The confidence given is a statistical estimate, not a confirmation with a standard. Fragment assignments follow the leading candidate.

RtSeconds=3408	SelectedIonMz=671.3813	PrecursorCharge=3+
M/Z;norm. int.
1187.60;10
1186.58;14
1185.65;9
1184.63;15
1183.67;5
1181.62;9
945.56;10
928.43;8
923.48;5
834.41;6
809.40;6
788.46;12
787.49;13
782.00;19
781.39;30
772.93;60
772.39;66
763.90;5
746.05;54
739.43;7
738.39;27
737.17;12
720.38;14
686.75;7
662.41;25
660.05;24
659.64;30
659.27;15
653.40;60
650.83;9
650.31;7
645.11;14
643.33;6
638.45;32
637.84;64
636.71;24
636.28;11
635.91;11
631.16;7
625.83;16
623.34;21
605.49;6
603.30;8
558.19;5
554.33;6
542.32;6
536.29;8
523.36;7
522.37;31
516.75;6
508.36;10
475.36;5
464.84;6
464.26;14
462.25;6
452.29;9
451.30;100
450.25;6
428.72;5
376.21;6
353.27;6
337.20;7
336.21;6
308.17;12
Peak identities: 451.30: y1 | 522.37: y2 | 623.34: y3 | 738.39: y4 | 809.40: y5 | 923.48: y6 | 462.25: y6++ | 376.21: b1 | 475.36: b2 | 603.30: b3 | 787.49: b5 | 945.56: b7 | 516.75: b8++ | 637.84: b11++ | 746.05: b13++ | 781.39: b14++ | 720.38: y4-H2O | 464.26: b7-H2O++ | 536.29: b9-H2O++ | 1186.58: b10-NH3 | 772.39: b14-H2O++ | 452.29: y1 M+1 | 523.36: y2 M+1 | 739.43: y4 M+1 | 1187.60: b10-NH3 M+1
Likeliest peptide: [+304.2071]-AVQLASASGNADTAK[+304.2071] - very high, 99%
Mods: a TMTpro tag on the N-terminus and a TMTpro tag on K15 | Formula: C73[13C]14H148N20[15N]4O29 | Calculated mass: 2011.1195 Da | Precursor mass error: +1.3 ppm | Intensity explained: 50% | Cleavages seen: 12 of 14 | Protein match: VWFA domain-containing protein (KY5_2810, A0A291Q8F1) | Protein positions: 394-408 | Taxon: Streptomyces formicae | Neutral mass: 2011.122 Da

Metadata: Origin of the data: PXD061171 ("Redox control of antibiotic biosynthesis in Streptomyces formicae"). The sample was taken from Streptomyces formicae. Enzyme used for proteolysis: trypsin. Fragment spectra were generated by CID and measured on Orbitrap Eclipse. Low-resolution MS/MS; allow 0.5 m/z on fragment masses.